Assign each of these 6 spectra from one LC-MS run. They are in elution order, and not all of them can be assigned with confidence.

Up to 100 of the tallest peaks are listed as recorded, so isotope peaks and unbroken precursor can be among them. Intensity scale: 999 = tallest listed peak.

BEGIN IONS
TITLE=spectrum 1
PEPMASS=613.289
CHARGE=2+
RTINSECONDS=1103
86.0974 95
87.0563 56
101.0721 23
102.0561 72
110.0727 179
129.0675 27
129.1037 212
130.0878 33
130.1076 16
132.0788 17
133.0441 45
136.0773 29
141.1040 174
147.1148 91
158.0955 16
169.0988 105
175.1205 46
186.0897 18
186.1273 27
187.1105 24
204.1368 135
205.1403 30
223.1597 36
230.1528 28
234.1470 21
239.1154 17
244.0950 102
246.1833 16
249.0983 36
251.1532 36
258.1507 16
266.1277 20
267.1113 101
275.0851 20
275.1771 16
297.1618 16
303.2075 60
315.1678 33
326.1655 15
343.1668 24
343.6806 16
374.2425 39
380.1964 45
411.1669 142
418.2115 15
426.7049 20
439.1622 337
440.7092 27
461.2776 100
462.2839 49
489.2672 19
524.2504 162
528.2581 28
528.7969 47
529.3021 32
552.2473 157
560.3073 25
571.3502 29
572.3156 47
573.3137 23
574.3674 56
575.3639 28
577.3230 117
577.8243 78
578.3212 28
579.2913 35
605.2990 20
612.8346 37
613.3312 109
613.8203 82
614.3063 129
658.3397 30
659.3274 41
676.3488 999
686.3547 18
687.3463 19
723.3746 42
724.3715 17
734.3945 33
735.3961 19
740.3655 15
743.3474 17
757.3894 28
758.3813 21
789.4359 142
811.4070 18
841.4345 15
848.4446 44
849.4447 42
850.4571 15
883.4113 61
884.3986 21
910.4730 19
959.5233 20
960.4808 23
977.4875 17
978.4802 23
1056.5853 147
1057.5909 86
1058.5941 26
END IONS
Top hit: AGDVC(cam)YADVQK [fairly confident, 90%]
Protein match: Serine/arginine-rich splicing factor 9 (SRSF9, Q13242)
Measured neutral mass: 1224.563 Da
Order taken from the database: A1-G2
Identified fragments:
129.10 y1-H2O
244.10 b3
147.11 y1
883.41 y7
133.04 imm. C(cam)
723.37 y6
374.24 y3
315.17 a4
130.09 y1-NH3
136.08 imm. Y
129.07 b2
560.31 y5
343.17 b4
101.07 a2
489.27 y4
724.37 y6 M+1
258.15 y2-NH3
275.18 y2
130.11 y1-H2O M+1

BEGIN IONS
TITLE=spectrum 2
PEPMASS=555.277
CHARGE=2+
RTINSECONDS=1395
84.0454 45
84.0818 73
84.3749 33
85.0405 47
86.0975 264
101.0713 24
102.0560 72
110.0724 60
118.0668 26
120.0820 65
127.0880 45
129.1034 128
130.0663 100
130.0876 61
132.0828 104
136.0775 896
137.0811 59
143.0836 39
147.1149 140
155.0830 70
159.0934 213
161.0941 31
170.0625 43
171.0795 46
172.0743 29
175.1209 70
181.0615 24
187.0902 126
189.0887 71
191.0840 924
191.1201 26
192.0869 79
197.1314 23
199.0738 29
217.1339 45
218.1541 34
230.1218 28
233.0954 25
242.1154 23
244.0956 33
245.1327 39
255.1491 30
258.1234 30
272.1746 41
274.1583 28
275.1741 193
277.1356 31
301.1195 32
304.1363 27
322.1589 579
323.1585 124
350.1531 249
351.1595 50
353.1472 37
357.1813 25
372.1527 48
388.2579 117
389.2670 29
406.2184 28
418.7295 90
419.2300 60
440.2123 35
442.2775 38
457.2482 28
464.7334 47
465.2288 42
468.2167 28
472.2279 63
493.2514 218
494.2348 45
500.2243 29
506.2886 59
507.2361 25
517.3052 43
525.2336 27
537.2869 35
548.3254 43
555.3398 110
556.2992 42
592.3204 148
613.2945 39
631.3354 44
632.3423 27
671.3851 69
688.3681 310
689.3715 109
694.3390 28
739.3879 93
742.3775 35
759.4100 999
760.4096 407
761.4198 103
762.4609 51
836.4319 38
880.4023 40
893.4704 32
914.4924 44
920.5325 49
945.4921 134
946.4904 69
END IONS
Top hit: ESGPFVSC(cam)VK [fairly confident, 90%]
Protein match: Serotransferrin (TF, Q29443)
Measured neutral mass: 1108.539 Da
Order taken from the database: E1-S2, C8-V9
Identified fragments:
493.25 y4
592.32 y5
147.11 y1
129.10 y1-H2O
739.39 y6
418.73 y7++
84.08 imm. K-NH3
102.06 a1
189.09 a2
120.08 imm. F
130.09 y1-NH3
419.23 y7++ M+1
84.05 imm. E-H2O
353.15 b4-H2O
893.47 y8
199.07 b2-H2O
500.22 b5-H2O
406.22 y3

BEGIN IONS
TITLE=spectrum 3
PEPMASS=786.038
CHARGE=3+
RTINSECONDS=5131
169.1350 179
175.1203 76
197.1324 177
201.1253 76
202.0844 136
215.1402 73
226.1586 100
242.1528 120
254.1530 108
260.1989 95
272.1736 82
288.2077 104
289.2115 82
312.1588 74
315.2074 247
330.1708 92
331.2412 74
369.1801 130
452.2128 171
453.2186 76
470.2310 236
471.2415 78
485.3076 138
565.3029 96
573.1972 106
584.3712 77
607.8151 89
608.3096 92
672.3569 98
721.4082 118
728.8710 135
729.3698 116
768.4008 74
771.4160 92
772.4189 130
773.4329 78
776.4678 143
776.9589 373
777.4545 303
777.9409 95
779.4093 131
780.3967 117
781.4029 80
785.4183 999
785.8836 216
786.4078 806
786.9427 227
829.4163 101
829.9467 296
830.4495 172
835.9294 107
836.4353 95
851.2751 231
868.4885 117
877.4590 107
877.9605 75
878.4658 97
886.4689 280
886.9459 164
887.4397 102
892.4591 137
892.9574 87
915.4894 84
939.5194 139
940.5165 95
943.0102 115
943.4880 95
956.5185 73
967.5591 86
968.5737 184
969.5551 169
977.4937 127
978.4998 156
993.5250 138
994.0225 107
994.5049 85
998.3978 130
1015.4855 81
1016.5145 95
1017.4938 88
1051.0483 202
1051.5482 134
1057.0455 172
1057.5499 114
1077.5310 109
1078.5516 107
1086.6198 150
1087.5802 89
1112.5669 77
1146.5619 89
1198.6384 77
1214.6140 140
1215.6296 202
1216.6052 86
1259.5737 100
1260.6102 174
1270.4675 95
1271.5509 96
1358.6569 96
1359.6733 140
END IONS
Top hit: HSC(cam)GMYDFSGQFAFHVGLPAK [tentative, 45%]
Measured neutral mass: 2355.092 Da
Identified fragments:
315.21 y3
851.28 b7
1086.62 y10
485.31 y5
892.46 y16++
868.49 y8
573.20 b5
1270.47 b11
892.96 y16++ M+1
584.37 y6
201.13 y2-NH3

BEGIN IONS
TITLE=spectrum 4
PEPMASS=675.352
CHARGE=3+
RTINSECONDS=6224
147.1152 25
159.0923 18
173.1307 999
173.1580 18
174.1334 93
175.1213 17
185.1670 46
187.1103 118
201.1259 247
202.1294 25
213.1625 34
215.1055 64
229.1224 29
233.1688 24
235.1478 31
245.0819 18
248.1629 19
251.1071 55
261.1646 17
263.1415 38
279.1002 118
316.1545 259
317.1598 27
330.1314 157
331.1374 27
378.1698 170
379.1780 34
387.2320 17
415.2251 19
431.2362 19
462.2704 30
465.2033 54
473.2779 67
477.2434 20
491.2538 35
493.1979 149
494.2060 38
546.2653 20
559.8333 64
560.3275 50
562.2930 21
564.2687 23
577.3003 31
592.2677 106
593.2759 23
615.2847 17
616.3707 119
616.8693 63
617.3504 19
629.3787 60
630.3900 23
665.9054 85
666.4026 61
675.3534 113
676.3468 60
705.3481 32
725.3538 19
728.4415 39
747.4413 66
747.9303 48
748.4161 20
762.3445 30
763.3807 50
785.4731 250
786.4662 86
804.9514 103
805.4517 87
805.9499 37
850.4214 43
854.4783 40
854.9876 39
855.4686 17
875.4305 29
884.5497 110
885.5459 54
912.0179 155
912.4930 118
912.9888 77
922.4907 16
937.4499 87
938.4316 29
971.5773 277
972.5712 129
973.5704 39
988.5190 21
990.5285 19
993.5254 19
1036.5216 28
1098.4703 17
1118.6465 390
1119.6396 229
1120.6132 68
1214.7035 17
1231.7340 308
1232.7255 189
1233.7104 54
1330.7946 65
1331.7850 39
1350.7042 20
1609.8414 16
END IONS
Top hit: SPNTSQFLLVSSWDTSVR [fairly confident, 90%]
Protein match: Mitotic checkpoint protein BUB3 (BUB3, O43684)
Measured neutral mass: 2023.034 Da
Order taken from the database: S1-Q6, T15-V17
Identified fragments:
937.45 y8
763.38 y6
850.42 y7
577.30 y5
462.27 y4
762.34 b7
875.43 b8
1036.52 y9
988.52 b9
159.09 imm. W
615.28 b6
175.12 y1

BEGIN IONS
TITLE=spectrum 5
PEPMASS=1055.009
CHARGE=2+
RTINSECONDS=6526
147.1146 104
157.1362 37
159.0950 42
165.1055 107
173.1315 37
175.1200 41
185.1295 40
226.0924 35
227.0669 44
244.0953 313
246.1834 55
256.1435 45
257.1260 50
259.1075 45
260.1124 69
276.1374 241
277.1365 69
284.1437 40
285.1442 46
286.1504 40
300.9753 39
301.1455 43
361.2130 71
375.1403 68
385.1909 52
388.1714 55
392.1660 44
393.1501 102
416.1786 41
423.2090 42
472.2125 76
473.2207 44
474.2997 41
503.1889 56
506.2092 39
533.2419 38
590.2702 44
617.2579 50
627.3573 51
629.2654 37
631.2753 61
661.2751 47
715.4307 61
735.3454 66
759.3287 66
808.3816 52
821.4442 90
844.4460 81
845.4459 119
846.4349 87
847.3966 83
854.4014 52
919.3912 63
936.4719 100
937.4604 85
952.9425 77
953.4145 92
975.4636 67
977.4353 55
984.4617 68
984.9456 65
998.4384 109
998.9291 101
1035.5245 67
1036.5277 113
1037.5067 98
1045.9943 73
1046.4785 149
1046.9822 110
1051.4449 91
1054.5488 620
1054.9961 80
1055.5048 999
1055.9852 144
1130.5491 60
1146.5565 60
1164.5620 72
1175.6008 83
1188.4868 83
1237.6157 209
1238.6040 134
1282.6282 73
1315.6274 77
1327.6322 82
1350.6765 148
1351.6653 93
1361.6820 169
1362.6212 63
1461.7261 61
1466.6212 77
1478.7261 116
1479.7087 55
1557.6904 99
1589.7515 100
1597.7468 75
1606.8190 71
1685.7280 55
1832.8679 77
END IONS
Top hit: DQMQQQLN(deam)DYEQLLDVK [fairly confident, 95%]
Protein match: Lamin-B1 (LMNB1, P20700)
Measured neutral mass: 2108.003 Da
Order taken from the database: D1-Q2, N8-E11, Q12-L13
Identified fragments:
244.10 b2
1237.62 y10
1046.48 p-NH3++
1350.68 y11
1478.73 y12
1046.98 p-NH3++ M+1
147.11 y1
1589.75 y13-NH3
472.21 int. QLN(deam)D
1045.99 p-H2O++
1606.82 y13
361.21 y3
375.14 b3
759.33 b6
1461.73 y12-NH3
715.43 y6
503.19 b4
246.18 y2
388.17 int. QMQ
854.40 b7-H2O
227.07 b2-NH3
474.30 y4

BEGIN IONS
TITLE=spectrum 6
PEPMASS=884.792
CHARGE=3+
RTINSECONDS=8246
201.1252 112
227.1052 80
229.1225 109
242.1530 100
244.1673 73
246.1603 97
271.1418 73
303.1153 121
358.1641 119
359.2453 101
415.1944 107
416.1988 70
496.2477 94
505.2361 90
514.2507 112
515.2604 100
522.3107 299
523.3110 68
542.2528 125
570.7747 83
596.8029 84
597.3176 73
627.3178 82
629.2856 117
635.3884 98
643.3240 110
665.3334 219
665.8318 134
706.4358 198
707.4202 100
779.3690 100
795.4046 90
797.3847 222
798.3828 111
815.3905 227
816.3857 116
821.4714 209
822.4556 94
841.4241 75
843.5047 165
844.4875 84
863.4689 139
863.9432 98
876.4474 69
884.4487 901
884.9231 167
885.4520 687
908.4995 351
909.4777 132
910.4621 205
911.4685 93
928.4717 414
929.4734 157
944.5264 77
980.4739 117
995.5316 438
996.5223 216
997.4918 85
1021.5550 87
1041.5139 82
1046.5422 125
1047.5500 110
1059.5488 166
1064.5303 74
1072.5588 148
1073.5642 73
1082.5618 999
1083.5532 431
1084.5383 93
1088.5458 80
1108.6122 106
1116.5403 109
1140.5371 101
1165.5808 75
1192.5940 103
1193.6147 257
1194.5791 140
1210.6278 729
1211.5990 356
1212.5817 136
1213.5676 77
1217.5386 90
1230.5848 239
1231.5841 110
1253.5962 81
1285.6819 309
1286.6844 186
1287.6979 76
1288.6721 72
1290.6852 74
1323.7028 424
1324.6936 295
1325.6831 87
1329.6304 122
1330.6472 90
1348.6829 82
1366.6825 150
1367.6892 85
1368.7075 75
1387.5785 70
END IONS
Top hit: SPETVDSVIMGNVLQSSSDAIYLAR [confident, 99%]
Protein match: 3-ketoacyl-CoA thiolase, mitochondrial (ACAA2, P42765)
Measured neutral mass: 2651.354 Da
Order taken from the database: S1-D6, S7-V8, M10-G11, A24-R25
Identified fragments:
1082.56 y10
1210.63 y11
995.53 y9
1323.70 y12
928.47 b9
908.50 y8
522.31 y4
1230.58 b12
815.39 b8
797.38 b8-H2O
821.47 y7
910.46 b9-H2O
706.44 y6
929.47 b9 M+1
1212.58 b12-H2O
542.25 int. PETVD
303.12 int. MGN
629.29 b6
201.13 int. TV
798.38 b8-H2O M+1
1231.58 b12 M+1
1116.54 b11
359.25 y3
242.15 int. LQ
635.39 y5
246.16 y2
496.25 b5-H2O
911.47 b9-H2O M+1
596.80 y11-H2O++
1041.51 b10-H2O
1088.55 a11
227.11 int. PE
1213.57 b12-NH3
271.14 int. GNV
416.20 int. IMGN
523.31 y4 M+1

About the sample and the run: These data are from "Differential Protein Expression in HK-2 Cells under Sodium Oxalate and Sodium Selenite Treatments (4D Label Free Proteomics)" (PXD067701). Material from Homo sapiens was analysed. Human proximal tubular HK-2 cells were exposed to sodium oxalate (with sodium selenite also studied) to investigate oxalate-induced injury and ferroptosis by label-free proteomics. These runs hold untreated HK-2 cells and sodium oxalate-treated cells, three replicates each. Recorded for this sample: strain: HK-2; material: cells; treatment: sodium oxalate. The peptides come from proteins digested with trypsin. Instrument: Q Exactive; fragmentation: HCD.